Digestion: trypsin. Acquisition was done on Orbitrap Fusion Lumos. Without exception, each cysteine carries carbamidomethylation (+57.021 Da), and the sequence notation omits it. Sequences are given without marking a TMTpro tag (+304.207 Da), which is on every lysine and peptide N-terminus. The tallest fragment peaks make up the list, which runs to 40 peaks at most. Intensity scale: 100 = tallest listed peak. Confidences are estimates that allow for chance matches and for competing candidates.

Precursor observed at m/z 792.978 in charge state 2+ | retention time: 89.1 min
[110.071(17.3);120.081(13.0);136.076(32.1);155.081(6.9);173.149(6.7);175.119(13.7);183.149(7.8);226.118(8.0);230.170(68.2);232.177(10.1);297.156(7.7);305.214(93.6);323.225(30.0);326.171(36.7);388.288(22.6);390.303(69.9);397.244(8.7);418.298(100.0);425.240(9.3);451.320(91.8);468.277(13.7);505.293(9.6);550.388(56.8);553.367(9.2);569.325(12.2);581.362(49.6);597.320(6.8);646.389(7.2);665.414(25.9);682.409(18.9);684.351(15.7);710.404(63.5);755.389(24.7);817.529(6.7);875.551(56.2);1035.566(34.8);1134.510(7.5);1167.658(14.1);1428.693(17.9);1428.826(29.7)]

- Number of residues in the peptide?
  Peptide length = 8 residues.

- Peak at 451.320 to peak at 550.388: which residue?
  Gap 99.068: valine (V), residue mass 99.068.

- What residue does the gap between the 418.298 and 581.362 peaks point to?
  The step is 163.064; tyrosine (Y) has residue mass 163.063 and matches it.

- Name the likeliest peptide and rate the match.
  IYEPLDVK
P(correct): 99%
Close rivals: none

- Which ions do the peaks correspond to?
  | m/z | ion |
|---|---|
| 451.320 | y1 |
| 550.388 | y2 |
| 665.414 | y3 |
| 875.551 | y5 |
| 1167.658 | y7 |
| 418.298 | b1 |
| 581.362 | b2 |
| 710.404 | b3 |
| 1035.566 | b6 |
| 390.303 | a1 |
| 553.367 | a2 |
| 682.409 | a3 |
| 326.171 | internal PLD |
| 425.240 | internal PLDV |
| 136.076 | Imm-Y |
| 305.214 | cleaved tag |

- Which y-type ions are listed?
  y1, y2, y3, y5 and y7.

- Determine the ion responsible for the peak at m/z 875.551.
  Ion: y5. m/z: 875.551. Corresponds to the last 5 residues (PLDVK), charge 1+.